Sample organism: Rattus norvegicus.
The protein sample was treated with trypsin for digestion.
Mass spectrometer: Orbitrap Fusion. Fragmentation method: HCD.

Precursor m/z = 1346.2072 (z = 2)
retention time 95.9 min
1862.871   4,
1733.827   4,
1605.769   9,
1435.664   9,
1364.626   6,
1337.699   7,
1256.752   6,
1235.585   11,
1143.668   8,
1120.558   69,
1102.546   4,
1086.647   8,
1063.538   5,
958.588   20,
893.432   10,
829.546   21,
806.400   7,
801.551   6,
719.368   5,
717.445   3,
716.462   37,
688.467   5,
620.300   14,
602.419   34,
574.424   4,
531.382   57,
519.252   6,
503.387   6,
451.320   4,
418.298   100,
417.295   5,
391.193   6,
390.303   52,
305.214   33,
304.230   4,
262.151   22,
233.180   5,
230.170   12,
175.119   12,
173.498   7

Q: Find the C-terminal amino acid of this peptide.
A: R (arginine).

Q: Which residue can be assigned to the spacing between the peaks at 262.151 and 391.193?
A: Subtraction gives 129.042, which matches the residue mass of glutamate (E) (129.043).

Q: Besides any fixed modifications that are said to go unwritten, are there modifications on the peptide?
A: The answer is yes: a TMTpro tag on the N-terminus.

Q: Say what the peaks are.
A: 175.119 = y1; 262.151 = y2; 305.214 = whole tag; 390.303 = a1; 391.193 = y3; 418.298 = b1; 503.387 = a2; 519.252 = y4; 531.382 = b2; 574.424 = a3; 602.419 = b3; 620.300 = y5; 688.467 = a4; 716.462 = b4; 719.368 = y6; 801.551 = a5; 806.400 = y7; 829.546 = b5; 893.432 = y8; 958.588 = b6; 1063.538 = y10; 1086.647 = b7; 1102.546 = y11-H2O; 1120.558 = y11; 1143.668 = b8; 1235.585 = y12; 1256.752 = b9; 1337.699 = prec-NH3^2; 1364.626 = y13; 1435.664 = y14; 1605.769 = y16; 1733.827 = y17; 1862.871 = y18

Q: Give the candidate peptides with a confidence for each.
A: [TMTpro]-ILANLEQGLAEDGGLSSVTQESR [very strong, 99%]